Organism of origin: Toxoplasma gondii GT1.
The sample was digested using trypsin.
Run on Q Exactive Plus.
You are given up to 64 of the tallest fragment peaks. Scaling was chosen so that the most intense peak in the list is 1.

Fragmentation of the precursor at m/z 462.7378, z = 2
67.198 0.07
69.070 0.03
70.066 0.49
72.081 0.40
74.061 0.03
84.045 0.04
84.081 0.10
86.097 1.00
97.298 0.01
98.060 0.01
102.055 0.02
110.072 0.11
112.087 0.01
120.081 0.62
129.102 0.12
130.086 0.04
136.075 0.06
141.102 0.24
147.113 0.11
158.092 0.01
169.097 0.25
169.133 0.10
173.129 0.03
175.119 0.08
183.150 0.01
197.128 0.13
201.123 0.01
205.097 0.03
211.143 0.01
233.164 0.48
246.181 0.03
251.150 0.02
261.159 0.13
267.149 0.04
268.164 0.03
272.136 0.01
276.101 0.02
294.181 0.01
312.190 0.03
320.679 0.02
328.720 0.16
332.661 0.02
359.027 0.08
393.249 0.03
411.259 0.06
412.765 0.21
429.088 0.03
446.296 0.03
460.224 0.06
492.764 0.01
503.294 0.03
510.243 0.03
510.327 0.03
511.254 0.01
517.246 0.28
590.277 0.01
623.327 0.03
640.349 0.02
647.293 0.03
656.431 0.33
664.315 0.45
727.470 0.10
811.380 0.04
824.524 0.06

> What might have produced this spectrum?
{"LFFGGNNR": 0.99}

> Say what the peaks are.
mz,ion
86.097,L/I immonium
120.081,F immonium
233.164,a2
664.315,y6
517.246,y5
261.159,b2
175.119,y1
460.224,y4
811.380,y7
647.293,y6-NH3
205.097,internal FG
332.661,y6²⁺
272.136,y2-NH3
112.087,R-NH3 immonium
158.092,y1-NH3
Further peaks fit a co-eluting peptide: VPAPLTVVK (2+, m/z 462.30): y1 147.113, b2 197.128, y2 246.181, b3 268.164, y4 446.296, y6 656.431, y7 727.470, y8 824.524